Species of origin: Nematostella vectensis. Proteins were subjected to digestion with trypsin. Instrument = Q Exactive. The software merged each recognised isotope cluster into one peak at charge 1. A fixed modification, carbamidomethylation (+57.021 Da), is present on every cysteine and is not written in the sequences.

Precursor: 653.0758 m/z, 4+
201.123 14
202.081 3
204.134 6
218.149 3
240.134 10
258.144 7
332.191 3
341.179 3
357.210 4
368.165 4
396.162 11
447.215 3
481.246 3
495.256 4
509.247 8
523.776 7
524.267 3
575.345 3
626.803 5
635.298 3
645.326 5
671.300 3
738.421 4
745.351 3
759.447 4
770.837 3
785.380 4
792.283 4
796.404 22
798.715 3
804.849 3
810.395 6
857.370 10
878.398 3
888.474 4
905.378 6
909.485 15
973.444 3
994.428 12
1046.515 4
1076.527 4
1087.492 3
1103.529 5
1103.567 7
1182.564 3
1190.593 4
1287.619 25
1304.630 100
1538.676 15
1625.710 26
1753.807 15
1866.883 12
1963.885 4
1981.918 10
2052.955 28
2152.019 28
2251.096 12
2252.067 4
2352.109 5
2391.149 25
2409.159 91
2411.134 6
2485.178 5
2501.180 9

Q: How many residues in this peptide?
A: It has 27 residues.

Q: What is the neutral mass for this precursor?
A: It is 2608.274 Da, since (m/z − 1.00728) × 4 gives that value.

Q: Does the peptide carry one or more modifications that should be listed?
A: Yes, this peptide has deamidation on N25.

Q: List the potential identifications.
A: SLGTVVADLKSPTSTSAHGESHGAN(deam)GK (95%)

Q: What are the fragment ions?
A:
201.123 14 b2
202.081 3 ?
204.134 6 y2
218.149 3 ?
240.134 10 b3-H2O
258.144 7 b3
332.191 3 ?
341.179 3 b4-H2O
357.210 4 internal DLK
368.165 4 ?
396.162 11 ?
447.215 3 y5
481.246 3 ?
495.256 4 ?
509.247 8 ?
523.776 7 ?
524.267 3 ?
575.345 3 ?
626.803 5 ?
635.298 3 ?
645.326 5 ?
671.300 3 y7
738.421 4 ?
745.351 3 ?
759.447 4 ?
770.837 3 ?
785.380 4 ?
792.283 4 ?
796.404 22 ?
798.715 3 ?
804.849 3 y17-NH3++
810.395 6 ?
857.370 10 y9
878.398 3 ?
888.474 4 ?
905.378 6 ?
909.485 15 ?
973.444 3 ?
994.428 12 y10
1046.515 4 ?
1076.527 4 y22++
1087.492 3 ?
1103.529 5 ?
1103.567 7 ?
1182.564 3 ?
1190.593 4 ?
1287.619 25 ?
1304.630 100 ?
1538.676 15 y16
1625.710 26 y17
1753.807 15 y18
1866.883 12 y19
1963.885 4 y20-H2O
1981.918 10 y20
2052.955 28 y21
2152.019 28 y22
2251.096 12 y23
2252.067 4 ?
2352.109 5 y24
2391.149 25 y25-H2O
2409.159 91 y25
2411.134 6 ?
2485.178 5 ?
2501.180 9 ?